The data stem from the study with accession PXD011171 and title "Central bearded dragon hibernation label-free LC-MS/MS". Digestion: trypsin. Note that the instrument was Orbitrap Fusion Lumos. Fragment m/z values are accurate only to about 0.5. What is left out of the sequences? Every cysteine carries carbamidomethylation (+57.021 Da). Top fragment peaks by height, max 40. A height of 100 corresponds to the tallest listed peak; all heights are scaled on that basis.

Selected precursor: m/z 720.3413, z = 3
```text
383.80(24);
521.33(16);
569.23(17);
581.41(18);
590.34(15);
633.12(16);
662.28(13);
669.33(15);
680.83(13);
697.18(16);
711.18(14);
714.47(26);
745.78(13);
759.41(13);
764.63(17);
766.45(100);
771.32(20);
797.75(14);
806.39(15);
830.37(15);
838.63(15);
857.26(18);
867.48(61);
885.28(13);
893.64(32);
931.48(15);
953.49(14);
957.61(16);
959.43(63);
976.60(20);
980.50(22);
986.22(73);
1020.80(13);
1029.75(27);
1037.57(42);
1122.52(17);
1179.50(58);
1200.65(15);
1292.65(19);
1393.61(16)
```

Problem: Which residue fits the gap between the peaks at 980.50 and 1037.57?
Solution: The step is 57.07; glycine (G) has residue mass 57.02 and matches it.

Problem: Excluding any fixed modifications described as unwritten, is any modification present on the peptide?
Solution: Nope.

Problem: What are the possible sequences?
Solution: {"TSGQGREGGEYGLTPYMEVK": 0.99}

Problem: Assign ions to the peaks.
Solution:
ion	m/z
y5	669.33
y6	766.45
y6^2	383.80
y7	867.48
y8	980.50
y9	1037.57
y10	1200.65
y16^2	893.64
y18^2	986.22
y19^2	1029.75
b9	830.37
b10	959.43
b11	1122.52
b12	1179.50
b12^2	590.34
b13	1292.65
b14	1393.61
b14^2	697.18
b15^2	745.78
b6-18	569.23
b12-18^2	581.41
y17^2 or b18^2	957.61
p-18^3	714.47

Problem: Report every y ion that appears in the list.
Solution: y5, y6, y7, y8, y9, y10, y16, y18 and y19.